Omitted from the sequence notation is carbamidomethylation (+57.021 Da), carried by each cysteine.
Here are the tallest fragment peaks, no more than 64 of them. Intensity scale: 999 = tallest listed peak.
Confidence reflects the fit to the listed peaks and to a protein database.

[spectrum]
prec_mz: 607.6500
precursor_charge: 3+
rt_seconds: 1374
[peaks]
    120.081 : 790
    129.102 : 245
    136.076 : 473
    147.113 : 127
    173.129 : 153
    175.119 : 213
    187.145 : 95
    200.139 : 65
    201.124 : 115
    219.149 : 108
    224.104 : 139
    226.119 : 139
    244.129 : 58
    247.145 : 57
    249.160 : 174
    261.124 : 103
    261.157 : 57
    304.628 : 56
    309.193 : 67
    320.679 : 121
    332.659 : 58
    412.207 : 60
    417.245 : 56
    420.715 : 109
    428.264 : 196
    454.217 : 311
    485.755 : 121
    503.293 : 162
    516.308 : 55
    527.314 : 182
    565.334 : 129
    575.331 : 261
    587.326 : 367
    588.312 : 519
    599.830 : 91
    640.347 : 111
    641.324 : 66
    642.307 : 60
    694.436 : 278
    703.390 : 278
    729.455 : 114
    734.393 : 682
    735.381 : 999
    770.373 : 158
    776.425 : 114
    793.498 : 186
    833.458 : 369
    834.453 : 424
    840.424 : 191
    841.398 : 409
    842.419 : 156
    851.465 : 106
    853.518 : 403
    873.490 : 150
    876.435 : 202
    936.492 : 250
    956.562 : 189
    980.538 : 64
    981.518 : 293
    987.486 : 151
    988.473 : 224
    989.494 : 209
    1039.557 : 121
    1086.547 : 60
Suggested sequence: KDPATQQ[Deamidated]AFVFGQNLR [25%]; or KDPATQ[Deamidated]QAFVFGQNLR [25%]; or KDPATQQAFVFGQ[Deamidated]NLR [20%]; or KDPATQQAFVFGQNLR as its M+1 isotope [15%]
Source protein: Ran-binding protein 3 (RANBP3, Q9H6Z4) | Species: Homo sapiens | Observed mass: 1819.928 Da
Marked peaks for the leading candidate:
175.119 y1 +R
587.326 y5
734.393 y6 +F
833.458 y7 +V
980.538 y8 +F
244.129 b2 +KD
641.324 b6
770.373 b7 +Q[Deamidated]
841.398 b8 +A
988.473 b9 +F
226.119 b2-18
120.081 imm. F

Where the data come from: The sample comes from Homo sapiens. The sample: run type: fraction series; strain: HEK293; material: cells; fraction: 19. Cleaved with trypsin. Fragmentation: HCD.